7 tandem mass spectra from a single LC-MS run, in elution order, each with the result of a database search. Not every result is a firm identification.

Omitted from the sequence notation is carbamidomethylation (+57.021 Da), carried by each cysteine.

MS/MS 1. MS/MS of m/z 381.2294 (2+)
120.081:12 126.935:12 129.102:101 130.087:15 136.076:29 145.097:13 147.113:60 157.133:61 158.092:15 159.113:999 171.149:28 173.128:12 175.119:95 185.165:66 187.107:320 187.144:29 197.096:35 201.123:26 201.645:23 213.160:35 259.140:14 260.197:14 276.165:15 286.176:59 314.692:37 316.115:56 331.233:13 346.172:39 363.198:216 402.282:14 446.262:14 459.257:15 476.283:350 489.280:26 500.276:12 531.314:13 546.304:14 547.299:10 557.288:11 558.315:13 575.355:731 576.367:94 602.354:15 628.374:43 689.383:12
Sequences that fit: {"SVVLSTR": "highly likely, 85%", "other": "less likely, 15%"}
Modified residues: none | Calculated monoisotopic mass: 760.4443 Da
Fragment annotation: 158.092: y1-NH3 | 159.113: a2 | 173.128: internal LS-CO | 175.119: y1 | 185.165: internal VL-CO | 187.107: b2 | 201.123: internal LS | 213.160: internal VL | 259.140: y2-NH3 | 276.165: y2 | 286.176: b3 | 346.172: y3-NH3 | 363.198: y3 | 459.257: y4-NH3 | 476.283: y4 | 575.355: y5

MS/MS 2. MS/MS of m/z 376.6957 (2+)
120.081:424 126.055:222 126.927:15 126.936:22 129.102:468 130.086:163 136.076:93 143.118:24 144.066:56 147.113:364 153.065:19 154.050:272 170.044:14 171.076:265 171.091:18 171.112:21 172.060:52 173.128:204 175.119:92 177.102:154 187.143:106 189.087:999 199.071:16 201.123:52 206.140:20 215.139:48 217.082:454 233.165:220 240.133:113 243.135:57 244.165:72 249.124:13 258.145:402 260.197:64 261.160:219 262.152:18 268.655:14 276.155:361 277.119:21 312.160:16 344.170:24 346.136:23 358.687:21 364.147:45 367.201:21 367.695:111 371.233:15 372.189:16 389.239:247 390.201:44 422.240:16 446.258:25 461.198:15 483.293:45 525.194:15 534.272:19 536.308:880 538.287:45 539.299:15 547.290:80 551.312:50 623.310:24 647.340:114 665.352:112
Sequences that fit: {"SEFLVAS": "more likely than not, 70%", "other": "less likely, 30%"}
Fragment annotation: 120.081: Imm-F | 143.118: internal VA-CO | 171.112: internal VA | 189.087: a2 | 199.071: b2-H2O | 217.082: b2 | 233.165: internal FL-CO | 249.124: internal EF-CO | 258.145: y3-H2O | 261.160: internal FL | 276.155: y3 | 277.119: internal EF | 346.136: b3-H2O | 364.147: b3 | 371.233: y4-H2O | 372.189: internal EFL-H2O | 389.239: y4 | 390.201: internal EFL | 536.308: y5 | 647.340: b6 | 665.352: y6

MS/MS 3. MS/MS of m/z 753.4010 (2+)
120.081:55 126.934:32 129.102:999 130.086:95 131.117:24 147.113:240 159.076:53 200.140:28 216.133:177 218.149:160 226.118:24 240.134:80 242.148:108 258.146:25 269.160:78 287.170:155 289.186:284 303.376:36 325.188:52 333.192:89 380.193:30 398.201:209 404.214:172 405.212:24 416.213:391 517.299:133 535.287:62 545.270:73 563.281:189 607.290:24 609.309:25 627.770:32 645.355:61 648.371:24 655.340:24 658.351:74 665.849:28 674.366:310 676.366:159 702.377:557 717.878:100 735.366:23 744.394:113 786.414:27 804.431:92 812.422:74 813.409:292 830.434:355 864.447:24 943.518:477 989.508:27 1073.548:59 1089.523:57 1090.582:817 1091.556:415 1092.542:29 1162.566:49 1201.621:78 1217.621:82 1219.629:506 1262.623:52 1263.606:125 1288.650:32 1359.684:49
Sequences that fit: {"KIHHEGWGGAKSAK": "about even, 40%", "other": "about even, 60%"}
Fragment annotation: 129.102: y1-H2O | 130.086: y1-NH3 | 147.113: y1 | 200.140: y2-H2O | 218.149: y2 | 287.170: y3-H2O | 645.355: b5 | 702.377: b6 | 744.394: precursor-H2O²⁺ | 786.414: y8-H2O | 804.431: y8 | 1073.548: b10 | 1201.621: b11 | 1288.650: b12 | 1359.684: b13

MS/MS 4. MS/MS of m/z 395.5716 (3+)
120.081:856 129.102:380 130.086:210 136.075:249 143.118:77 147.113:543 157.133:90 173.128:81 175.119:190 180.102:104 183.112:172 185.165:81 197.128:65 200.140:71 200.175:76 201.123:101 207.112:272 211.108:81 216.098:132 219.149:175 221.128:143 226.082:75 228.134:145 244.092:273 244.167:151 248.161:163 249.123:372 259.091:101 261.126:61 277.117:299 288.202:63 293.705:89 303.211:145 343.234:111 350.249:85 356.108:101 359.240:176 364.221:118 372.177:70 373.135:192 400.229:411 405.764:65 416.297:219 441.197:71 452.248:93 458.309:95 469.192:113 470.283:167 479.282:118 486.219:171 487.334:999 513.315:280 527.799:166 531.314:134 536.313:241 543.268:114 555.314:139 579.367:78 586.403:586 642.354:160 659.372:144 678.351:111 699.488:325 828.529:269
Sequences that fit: {"QDLELGLKLR": "highly likely, 95%"}
Modified residues: none | Calculated monoisotopic mass: 1183.6925 Da
Fragment annotation: 175.119: y1 | 200.140: y3-NH3²⁺ | 216.098: a2 | 226.082: b2-H2O | 244.092: b2 | 288.202: y2 | 293.705: y5²⁺ | 350.249: y6²⁺ | 405.764: y7-H2O²⁺ | 416.297: y3 | 469.192: b4-NH3 | 486.219: b4 | 586.403: y5 | 699.488: y6 | 828.529: y7

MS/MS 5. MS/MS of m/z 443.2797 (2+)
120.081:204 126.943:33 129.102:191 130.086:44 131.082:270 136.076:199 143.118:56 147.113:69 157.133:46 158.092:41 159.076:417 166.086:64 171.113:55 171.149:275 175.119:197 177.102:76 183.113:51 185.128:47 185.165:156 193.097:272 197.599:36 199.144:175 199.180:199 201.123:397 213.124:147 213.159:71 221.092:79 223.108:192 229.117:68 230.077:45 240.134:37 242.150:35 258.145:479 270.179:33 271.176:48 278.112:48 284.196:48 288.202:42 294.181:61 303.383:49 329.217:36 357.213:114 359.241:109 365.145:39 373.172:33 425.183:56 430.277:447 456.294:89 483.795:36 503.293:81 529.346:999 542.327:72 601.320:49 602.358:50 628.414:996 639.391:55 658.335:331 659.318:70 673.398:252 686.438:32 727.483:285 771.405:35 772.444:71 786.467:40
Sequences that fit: {"SAVVVAALR": "almost certain, 99%"}
Modified residues: none | Calculated monoisotopic mass: 884.5444 Da
Fragment annotation: 131.082: a2 | 143.118: internal AV-CO | 157.133: internal AL-CO | 158.092: y1-NH3 | 159.076: b2 | 171.113: internal AV | 171.149: internal VV-CO | 175.119: y1 | 185.128: internal AL | 199.144: internal VV | 240.134: b3-H2O | 242.150: internal VAA | 258.145: b3 | 270.179: internal AVV | 271.176: y2-NH3 | 288.202: y2 | 329.217: a4 | 357.213: b4 | 359.241: y3 | 430.277: y4 | 529.346: y5 | 628.414: y6 | 727.483: y7

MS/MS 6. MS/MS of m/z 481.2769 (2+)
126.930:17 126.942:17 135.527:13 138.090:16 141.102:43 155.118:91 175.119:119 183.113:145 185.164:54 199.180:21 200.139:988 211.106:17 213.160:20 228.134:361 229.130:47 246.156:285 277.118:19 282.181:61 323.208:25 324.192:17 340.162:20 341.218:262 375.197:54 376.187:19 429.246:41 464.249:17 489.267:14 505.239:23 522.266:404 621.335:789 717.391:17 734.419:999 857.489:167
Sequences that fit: {"NLLVFEAR": "almost certain, 98%"}
Modified residues: none | Calculated monoisotopic mass: 960.5393 Da
Fragment annotation: 175.119: y1 | 185.164: internal LV-CO | 200.139: a2 | 211.106: b2-NH3 | 213.160: internal LV | 228.134: b2 | 229.130: y2-NH3 | 246.156: y2 | 277.118: internal FE | 323.208: b3-H2O | 324.192: b3-NH3 | 341.218: b3 | 375.197: y3 | 376.187: internal VFE | 489.267: internal LVFE | 505.239: y4-NH3 | 522.266: y4 | 621.335: y5 | 717.391: y6-NH3 | 734.419: y6

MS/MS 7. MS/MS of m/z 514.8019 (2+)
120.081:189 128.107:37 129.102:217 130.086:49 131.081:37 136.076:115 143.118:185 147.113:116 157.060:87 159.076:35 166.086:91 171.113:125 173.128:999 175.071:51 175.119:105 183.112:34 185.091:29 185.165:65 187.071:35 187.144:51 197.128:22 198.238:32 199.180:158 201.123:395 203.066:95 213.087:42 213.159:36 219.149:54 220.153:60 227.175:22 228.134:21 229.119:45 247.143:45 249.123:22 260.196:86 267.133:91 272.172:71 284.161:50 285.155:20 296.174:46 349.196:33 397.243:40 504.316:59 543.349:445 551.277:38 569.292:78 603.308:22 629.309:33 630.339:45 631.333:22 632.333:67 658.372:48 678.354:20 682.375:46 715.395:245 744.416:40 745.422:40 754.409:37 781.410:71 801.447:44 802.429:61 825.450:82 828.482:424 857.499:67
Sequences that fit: {"SILGDPSVLK": "highly likely, 95%"}
Modified residues: none | Calculated monoisotopic mass: 1027.5914 Da
Fragment annotation: 129.102: y1-H2O | 130.086: y1-NH3 | 143.118: internal LG-CO | 147.113: y1 | 171.113: internal LG | 173.128: a2 | 183.112: b2-H2O | 185.091: internal PS | 185.165: internal VL-CO | 199.180: internal IL-CO | 201.123: b2 | 213.087: internal DP | 213.159: internal VL | 227.175: internal IL | 260.196: y2 | 284.161: internal PSV | 349.196: y7-H2O²⁺ | 397.243: internal PSVL | 543.349: y5 | 658.372: y6 | 715.395: y7 | 828.482: y8

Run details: Enzyme used for proteolysis: trypsin. Spectra were acquired by HCD fragmentation.